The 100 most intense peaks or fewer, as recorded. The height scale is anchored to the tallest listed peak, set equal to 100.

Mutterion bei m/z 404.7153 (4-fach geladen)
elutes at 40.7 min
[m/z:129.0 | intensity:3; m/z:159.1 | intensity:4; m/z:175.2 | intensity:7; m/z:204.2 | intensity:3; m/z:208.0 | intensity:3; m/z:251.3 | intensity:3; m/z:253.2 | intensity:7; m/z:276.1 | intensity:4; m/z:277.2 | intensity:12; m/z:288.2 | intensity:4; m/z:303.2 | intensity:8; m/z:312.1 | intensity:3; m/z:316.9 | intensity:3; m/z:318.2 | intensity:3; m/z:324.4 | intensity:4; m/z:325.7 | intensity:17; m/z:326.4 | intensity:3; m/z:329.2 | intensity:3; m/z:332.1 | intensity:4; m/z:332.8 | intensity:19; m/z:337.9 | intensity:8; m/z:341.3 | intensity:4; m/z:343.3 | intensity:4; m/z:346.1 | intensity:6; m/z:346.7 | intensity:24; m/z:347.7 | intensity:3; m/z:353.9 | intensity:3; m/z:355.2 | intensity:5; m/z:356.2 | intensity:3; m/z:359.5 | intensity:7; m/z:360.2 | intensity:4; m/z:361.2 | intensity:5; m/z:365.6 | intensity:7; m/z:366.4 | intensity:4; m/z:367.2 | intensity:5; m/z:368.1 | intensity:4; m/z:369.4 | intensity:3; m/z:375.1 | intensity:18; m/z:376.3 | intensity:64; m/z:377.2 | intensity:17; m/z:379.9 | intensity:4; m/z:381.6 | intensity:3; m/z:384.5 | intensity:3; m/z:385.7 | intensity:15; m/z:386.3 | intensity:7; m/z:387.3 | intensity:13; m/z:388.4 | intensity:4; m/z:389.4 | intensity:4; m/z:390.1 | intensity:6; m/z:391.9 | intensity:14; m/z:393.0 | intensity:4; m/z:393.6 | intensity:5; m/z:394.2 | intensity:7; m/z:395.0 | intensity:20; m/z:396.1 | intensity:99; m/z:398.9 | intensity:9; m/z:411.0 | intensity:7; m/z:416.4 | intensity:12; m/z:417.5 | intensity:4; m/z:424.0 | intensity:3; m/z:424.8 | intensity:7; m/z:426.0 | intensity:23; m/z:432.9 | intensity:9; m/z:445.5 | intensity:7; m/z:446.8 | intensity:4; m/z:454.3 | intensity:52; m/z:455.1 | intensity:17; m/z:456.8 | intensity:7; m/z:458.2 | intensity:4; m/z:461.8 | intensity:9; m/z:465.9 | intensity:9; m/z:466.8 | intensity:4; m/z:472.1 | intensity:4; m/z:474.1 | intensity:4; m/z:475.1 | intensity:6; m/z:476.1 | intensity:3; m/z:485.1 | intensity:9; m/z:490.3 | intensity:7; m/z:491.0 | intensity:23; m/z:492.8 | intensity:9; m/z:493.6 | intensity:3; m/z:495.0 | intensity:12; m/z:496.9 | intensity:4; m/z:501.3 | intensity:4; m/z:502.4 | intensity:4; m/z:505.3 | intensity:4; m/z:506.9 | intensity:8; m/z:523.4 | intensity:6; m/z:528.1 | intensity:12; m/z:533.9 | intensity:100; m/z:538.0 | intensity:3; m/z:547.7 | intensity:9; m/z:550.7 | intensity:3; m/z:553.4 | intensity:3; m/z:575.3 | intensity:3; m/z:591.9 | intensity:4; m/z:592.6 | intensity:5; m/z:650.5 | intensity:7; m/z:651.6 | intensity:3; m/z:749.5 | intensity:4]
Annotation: 159.1 [immonium W], 204.2 [y2], 277.2 [y5++], 303.2 [y3], 325.7 [y6++], 376.3 [y7++], 394.2 [b3], 416.4 [y4], 417.5 [y4 isotope], 426.0 [y8++], 454.3 [y9++], 547.7 [y10++], 553.4 [y5]
Putative peptide: QQHEWGVTPHLVGK, very high
Modified residues: none; Formula: C73H110N22O20; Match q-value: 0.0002; Measured neutral mass: 1614.832 Da; Order not shown by the fragments: Q1-H3, G13-K14

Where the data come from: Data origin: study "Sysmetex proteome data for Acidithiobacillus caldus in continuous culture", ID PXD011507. Origin (species): Acidithiobacillus caldus. Experimental condition: strain: DSM 8584; genome: GCF_000175575.2; setting: axenic continuous culture, 38 °C; medium: Mackintosh basal salt medium with 5 mM potassium tetrathionate, pH 2.0. Digestion of the proteins employed trypsin. Note that the data were acquired on LTQ Orbitrap Elite with CID fragmentation. MS2 resolution: low (0.5 m/z tolerance).